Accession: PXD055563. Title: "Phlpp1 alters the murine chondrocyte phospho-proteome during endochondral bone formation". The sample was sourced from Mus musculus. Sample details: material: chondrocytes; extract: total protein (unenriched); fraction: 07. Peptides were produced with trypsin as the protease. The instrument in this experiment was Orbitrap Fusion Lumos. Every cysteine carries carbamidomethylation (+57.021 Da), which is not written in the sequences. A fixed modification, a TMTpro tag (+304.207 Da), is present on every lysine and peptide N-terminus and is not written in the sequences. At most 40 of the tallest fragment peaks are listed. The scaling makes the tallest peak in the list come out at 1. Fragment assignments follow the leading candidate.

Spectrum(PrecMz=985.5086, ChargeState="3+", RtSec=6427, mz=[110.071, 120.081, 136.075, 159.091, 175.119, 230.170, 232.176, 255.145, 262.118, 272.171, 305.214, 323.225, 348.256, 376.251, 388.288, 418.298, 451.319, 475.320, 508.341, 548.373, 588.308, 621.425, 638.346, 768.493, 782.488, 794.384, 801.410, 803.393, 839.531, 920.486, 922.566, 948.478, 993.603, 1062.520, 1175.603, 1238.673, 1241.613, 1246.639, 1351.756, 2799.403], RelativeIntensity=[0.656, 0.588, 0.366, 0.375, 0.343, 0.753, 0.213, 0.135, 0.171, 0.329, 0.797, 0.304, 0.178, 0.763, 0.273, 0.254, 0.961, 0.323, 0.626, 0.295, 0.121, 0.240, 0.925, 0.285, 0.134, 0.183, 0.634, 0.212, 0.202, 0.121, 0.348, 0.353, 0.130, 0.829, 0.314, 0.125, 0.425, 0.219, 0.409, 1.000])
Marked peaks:
451.319: y1 +K
508.341: y2 +G
621.425: y3 +L
768.493: y4 +F
839.531: y5 +A
376.251: b1 +A
638.346: b3 +FD
801.410: b4 +Y
948.478: b5 +F
1062.520: b6 +N
1175.603: b7 +L
1246.639: b8 +A
922.566: y6-CH4SO
993.603: y7-CH4SO
348.256: a1
920.486: a5
262.118: FN internal
110.071: imm. H
120.081: imm. F
136.075: imm. Y
305.214: intact tag
Best candidate: AFDYFNLAANAGNSHAM(ox)AFLGK, 99%
PTMs: oxidation on M17; Chemical formula: C122[13C]14H202N30[15N]4O37S; Theoretical neutral mass: 2953.5042 Da; Error: -0.1 ppm; Matched intensity: 61%; Bonds covered: 12 of 21; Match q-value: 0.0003; Organism: Mus musculus; Residues whose order the peaks leave open: F2-D3, A9-M17